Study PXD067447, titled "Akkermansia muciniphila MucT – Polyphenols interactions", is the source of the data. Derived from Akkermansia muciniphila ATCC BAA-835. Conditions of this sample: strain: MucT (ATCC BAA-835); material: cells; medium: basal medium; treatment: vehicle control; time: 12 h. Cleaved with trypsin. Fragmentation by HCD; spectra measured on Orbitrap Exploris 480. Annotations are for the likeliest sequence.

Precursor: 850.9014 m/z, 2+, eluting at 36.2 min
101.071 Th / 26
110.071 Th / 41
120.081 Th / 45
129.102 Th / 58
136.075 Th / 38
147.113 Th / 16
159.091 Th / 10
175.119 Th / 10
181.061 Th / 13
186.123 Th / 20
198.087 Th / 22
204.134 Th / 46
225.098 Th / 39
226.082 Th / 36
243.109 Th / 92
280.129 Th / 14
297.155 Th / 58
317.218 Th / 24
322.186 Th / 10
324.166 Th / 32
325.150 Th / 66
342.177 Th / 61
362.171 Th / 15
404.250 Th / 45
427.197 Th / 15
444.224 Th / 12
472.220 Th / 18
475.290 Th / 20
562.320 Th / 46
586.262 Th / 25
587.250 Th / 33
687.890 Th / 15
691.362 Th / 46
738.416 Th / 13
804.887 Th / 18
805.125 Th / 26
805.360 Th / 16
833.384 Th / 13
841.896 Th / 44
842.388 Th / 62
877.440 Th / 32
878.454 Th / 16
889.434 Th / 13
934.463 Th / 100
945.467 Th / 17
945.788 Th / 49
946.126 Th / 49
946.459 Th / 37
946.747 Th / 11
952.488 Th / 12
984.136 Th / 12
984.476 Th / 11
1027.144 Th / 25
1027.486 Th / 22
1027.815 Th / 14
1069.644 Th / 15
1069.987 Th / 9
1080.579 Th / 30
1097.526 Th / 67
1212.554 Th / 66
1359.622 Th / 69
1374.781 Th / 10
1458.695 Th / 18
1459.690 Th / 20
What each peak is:
y1: 147.11
y2: 204.13
y3: 317.22
y4: 404.25
y5: 475.29
y6: 562.32
y7: 691.36
y8: 877.44
y9: 934.46
y10: 1097.53
y11: 1212.55
y12: 1359.62
y13: 1458.70
b2: 243.11
b3: 342.18
y1-H2O: 129.10
y2-H2O: 186.12
b2-H2O: 225.10
b2-NH3: 226.08
b3-H2O: 324.17
b3-NH3: 325.15
b4-NH3: 472.22
b5-H2O: 586.26
b5-NH3: 587.25
a1: 101.07
parent-H2O 2+: 841.90
parent-NH3 2+: 842.39
internal VFD: 362.17
immonium F: 120.08
immonium Y: 136.08
immonium W: 159.09
y13 isotope: 1459.69
Peptide: QNVFDYGWESASLGK
Est. probability: 99%
Mods: none | Molecular formula: C77H109N19O25 | Monoisotopic mass: 1699.7842 Da | Error: +2.4 ppm | Explained intensity: 67% | Bond coverage: 13 of 14 | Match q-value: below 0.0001 | Stretches of unproven order: Q1-N2